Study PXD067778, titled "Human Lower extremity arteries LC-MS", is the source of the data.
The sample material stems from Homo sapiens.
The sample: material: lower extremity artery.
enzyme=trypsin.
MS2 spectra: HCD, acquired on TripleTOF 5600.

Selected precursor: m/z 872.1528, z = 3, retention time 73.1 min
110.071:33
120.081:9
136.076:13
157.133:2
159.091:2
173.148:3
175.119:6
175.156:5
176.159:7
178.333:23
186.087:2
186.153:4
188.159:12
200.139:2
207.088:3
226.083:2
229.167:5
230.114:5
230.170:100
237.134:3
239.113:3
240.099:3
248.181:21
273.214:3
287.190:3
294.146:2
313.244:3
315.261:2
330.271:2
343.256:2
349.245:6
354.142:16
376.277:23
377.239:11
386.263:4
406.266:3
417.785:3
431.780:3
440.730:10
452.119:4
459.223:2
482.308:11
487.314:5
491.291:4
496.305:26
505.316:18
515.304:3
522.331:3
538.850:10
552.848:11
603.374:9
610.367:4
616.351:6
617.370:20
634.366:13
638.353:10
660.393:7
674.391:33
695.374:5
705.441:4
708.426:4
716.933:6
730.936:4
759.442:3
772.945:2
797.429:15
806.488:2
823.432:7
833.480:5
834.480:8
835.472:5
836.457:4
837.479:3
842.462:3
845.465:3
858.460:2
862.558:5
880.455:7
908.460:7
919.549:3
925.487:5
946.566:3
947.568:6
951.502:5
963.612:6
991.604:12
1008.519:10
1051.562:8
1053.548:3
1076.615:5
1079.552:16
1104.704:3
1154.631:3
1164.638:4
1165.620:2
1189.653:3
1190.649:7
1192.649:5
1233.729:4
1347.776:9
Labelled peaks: y1 376.277 | y2 505.316 | y3 634.366 | y4 797.429 | y5 925.487 | y6 1053.548 | b1 377.239 | b3 862.558 | b3^2 431.780 | b4 991.604 | b4^2 496.305 | b5^2 552.848 | b6 1233.729 | b6^2 617.370 | b7 1347.776 | b7^2 674.391 | b8^2 730.936 | y2-H2O 487.314 | y3-H2O 616.351 | y5-NH3 908.460 | b9-NH3^2 772.945 | a1 349.245 | a4 963.612 | imm(F) 120.081 | imm(Y) 136.076 | intact tag 230.170
Possible identities:
1. (tmt)-FQK(tmt)EIENLTQQYEEK(tmt)	99%
Modified residues: a TMT 6/10/11-plex tag on the N-terminus, a TMT 6/10/11-plex tag on K3 and a TMT 6/10/11-plex tag on K15; Theoretical neutral mass: 2613.4259 Da; Cleavages seen: 13 of 14; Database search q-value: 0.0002; Protein match: Myosin-11 (MYH11, P35749); Residues: 1397-1411; Organism: Homo sapiens; Precursor neutral mass: 2613.437 Da; Order taken from the database: Q2-K3